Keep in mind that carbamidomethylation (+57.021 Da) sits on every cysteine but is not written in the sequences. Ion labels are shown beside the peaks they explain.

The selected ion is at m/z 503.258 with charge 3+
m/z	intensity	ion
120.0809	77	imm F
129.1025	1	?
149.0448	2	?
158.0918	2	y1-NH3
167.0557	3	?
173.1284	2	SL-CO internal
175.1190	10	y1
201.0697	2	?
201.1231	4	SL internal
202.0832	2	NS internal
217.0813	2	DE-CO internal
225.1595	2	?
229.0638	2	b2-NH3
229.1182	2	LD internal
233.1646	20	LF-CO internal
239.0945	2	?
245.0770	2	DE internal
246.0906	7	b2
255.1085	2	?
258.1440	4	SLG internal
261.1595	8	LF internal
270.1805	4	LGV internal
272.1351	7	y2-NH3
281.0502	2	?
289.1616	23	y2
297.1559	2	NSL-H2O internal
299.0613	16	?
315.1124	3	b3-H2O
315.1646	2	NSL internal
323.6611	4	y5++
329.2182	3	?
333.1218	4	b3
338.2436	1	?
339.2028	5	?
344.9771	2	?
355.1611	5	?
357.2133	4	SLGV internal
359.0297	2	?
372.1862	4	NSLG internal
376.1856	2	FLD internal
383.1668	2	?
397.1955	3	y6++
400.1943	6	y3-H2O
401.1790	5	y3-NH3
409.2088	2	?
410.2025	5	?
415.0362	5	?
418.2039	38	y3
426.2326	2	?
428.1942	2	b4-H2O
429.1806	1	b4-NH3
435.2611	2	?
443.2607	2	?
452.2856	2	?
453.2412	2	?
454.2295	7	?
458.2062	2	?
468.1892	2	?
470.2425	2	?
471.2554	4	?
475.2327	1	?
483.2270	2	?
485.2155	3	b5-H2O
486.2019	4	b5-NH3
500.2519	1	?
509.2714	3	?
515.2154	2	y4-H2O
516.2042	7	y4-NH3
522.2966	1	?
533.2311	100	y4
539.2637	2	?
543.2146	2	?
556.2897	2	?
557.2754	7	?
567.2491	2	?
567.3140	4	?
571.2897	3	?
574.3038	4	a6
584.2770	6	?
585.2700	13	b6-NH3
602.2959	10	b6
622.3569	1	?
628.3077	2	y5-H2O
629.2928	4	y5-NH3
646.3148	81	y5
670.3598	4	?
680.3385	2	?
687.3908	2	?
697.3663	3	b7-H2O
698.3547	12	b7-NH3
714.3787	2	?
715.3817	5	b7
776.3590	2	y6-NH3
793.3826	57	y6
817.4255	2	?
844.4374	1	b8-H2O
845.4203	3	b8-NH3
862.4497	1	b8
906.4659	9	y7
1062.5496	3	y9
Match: MNSLGVLFLDENR, 99%
Modified residues: none
Chemical formula: C65H106N18O21S
Monoisotopic mass: 1506.7501 Da
Share of listed intensity explained: 81%
Cleavages seen: 10 of 12
Protein: Growth/differentiation factor 10 (GDF10, P55107)
Residues: 448-460
Species: Homo sapiens
Order not fixed by the main ion series: M1-N2, G5-V6

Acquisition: Sample organism: Homo sapiens. Cleaved with trypsin. Fragmentation: HCD.